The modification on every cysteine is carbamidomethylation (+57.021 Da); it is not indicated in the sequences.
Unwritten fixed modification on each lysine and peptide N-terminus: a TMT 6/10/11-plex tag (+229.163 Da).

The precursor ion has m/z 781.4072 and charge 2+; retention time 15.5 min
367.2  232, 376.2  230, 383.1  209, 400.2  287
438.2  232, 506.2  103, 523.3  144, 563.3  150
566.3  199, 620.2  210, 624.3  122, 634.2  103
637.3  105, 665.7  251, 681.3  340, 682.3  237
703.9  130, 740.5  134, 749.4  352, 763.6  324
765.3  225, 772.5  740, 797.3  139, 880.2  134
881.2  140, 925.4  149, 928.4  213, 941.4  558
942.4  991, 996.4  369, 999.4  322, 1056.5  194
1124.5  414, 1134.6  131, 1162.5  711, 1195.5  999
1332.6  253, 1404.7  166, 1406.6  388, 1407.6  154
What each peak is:
b1: 367.2
y4-NH3: 383.1
y4: 400.2
b2: 438.2
y5: 563.3
b3: 566.3
b4-NH3: 620.2
y6: 634.2
b4: 637.3
b5: 765.3
precursor-H2O^2+: 772.5
y7: 797.3
y8: 925.4
b6: 928.4
y9: 996.4
b7: 999.4
y10: 1124.5
b8: 1162.5
y11: 1195.5
Sequence: HAQAQYAYPGAR (near certain)
Mods: only the fixed ones; Molecular formula: C67[13C]4H105N20[15N]O19; Matched intensity: 52%; Bonds covered: 8 of 11; Protein: Nidogen-2 (NID2, Q14112); Position in protein: 946-957; Organism: Homo sapiens; Measured neutral mass: 1560.800 Da

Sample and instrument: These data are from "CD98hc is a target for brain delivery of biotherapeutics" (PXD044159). Sample source (organism): Homo sapiens. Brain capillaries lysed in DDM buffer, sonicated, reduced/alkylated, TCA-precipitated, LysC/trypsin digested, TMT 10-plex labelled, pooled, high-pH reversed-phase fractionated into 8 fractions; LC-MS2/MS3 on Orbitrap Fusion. The protease used was trypsin. Instrument: Orbitrap Fusion; fragmentation: CID. Fragments were measured at unit resolution, so match them within 0.5 m/z.